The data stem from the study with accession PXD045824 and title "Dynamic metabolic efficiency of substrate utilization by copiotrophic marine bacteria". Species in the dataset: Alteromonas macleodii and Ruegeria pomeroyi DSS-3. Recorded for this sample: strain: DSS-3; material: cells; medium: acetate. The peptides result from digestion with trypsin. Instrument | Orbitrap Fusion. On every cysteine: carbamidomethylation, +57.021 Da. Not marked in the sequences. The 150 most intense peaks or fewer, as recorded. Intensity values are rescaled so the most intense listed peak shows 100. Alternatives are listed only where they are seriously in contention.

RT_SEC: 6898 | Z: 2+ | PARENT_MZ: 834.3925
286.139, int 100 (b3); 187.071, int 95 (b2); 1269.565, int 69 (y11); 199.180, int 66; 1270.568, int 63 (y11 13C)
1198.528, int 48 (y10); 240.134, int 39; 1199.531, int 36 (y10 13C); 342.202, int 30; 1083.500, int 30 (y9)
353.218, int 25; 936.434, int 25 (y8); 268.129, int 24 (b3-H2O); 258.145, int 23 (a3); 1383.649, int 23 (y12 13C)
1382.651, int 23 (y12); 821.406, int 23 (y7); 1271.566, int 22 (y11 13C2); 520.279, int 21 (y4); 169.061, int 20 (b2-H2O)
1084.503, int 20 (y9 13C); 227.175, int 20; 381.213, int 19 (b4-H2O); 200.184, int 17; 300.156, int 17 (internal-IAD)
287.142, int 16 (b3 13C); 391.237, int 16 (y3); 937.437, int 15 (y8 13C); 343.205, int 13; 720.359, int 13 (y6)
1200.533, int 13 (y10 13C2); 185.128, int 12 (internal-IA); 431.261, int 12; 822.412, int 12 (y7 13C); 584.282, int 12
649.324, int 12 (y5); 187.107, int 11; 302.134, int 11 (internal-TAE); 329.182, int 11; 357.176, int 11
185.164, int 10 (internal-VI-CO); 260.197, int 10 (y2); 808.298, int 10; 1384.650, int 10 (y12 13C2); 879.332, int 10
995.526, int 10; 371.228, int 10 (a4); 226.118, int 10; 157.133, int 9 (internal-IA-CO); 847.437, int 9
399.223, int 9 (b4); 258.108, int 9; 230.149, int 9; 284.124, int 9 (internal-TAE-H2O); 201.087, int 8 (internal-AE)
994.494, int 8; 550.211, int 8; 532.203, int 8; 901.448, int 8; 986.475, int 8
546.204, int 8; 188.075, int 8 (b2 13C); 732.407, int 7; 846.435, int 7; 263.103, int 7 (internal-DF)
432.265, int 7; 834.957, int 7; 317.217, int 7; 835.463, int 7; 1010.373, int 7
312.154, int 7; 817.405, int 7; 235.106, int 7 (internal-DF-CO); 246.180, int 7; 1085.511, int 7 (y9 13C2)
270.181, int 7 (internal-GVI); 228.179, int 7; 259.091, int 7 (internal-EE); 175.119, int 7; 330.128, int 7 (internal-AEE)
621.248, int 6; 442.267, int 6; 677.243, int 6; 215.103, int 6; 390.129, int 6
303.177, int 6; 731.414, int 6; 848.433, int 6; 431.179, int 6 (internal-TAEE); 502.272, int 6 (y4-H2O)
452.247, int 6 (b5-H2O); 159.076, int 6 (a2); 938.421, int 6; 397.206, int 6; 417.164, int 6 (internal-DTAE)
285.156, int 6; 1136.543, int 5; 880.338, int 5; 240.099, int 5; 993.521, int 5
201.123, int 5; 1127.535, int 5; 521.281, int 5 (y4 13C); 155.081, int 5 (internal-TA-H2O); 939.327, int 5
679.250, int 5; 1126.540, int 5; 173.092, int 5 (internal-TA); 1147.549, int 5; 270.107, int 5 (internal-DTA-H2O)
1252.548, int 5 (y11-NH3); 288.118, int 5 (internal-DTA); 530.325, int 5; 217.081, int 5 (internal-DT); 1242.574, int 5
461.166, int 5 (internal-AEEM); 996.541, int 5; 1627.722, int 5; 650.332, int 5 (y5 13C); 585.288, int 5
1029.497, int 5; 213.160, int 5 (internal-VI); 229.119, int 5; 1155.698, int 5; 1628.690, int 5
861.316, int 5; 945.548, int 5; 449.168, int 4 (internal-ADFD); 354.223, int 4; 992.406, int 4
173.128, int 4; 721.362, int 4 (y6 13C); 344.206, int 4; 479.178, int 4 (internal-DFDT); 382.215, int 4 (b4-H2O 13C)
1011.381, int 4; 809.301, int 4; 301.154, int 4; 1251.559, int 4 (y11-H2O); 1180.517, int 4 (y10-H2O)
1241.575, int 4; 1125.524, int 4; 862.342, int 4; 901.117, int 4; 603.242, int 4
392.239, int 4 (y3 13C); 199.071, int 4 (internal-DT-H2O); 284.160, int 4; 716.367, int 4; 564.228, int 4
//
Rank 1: EGVIADFDTAEEMIK (confidence 0.99)
Mods: none; Molecular formula: C72H114N16O27S; Monoisotopic mass: 1666.7760 Da; Error: -3.3 ppm; Explained intensity: 60%; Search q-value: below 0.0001; Protein match: Cell shape-determining protein MreB (mreB, Q5LWC2); Observed mass: 1666.770 Da